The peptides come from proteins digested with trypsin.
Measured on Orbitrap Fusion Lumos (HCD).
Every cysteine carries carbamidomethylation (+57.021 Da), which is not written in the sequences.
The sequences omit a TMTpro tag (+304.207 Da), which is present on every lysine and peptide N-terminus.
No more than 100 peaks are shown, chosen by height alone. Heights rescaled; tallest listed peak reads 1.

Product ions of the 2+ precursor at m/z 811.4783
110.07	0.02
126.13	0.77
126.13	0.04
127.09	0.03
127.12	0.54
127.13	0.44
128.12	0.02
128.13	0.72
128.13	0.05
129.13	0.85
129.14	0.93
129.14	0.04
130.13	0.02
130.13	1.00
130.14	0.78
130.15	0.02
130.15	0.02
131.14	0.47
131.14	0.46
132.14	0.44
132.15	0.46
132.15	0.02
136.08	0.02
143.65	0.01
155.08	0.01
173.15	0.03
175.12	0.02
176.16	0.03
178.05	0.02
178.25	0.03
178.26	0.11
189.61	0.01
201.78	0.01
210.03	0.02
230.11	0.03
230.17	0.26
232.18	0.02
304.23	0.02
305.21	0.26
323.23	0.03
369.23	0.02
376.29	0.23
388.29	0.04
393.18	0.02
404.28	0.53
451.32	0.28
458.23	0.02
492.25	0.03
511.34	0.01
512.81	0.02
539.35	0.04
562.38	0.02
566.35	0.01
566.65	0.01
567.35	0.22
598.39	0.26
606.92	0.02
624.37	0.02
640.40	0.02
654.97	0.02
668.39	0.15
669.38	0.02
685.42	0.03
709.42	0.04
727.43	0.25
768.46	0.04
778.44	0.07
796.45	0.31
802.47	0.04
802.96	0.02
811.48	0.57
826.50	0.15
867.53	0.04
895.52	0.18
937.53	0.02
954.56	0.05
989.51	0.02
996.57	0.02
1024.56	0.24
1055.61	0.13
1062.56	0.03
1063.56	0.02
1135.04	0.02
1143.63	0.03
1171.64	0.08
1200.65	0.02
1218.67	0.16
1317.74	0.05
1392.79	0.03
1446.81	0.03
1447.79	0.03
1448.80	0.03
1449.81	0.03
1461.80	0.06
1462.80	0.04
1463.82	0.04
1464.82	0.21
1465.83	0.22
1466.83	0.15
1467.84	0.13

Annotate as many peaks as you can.
451.32 y1 +K, 598.39 y2 +F, 727.43 y3 +E, 826.50 y4 +V, 954.56 y5 +Q, 1055.61 y6 +T, 1218.67 y7 +Y, 404.28 b1 +V, 567.35 b2 +Y, 668.39 b3 +T, 796.45 b4 +Q, 895.52 b5 +V, 1024.56 b6 +E, 1171.64 b7 +F, 709.42 y3-18, 937.53 y5-17, 778.44 b4-18, 376.29 a1, 539.35 a2, 640.40 a3, 768.46 a4, 867.53 a5, 996.57 a6, 1143.63 a7, 802.47 prec-18^2, 802.96 prec-17^2, 811.48 prec^2, 230.11 internal TQ, 393.18 internal YTQ, 458.23 internal TQVE, 492.25 internal YTQV, 136.08 Imm-Y, 305.21 tag ion, 126.13 tag reporter, 126.13 tag reporter, 127.12 tag reporter, 127.13 tag reporter, 128.12 tag reporter, 128.13 tag reporter, 128.13 tag reporter, 129.13 tag reporter, 129.14 tag reporter, 129.14 tag reporter, 130.13 tag reporter, 130.14 tag reporter, 130.15 tag reporter, 131.14 tag reporter, 131.14 tag reporter, 132.14 tag reporter, 132.15 tag reporter, 132.15 tag reporter

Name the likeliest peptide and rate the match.
VYTQVEFK, very high, 99%

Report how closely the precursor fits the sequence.
The theoretical m/z is 811.4759, which gives an error of +3.0 ppm.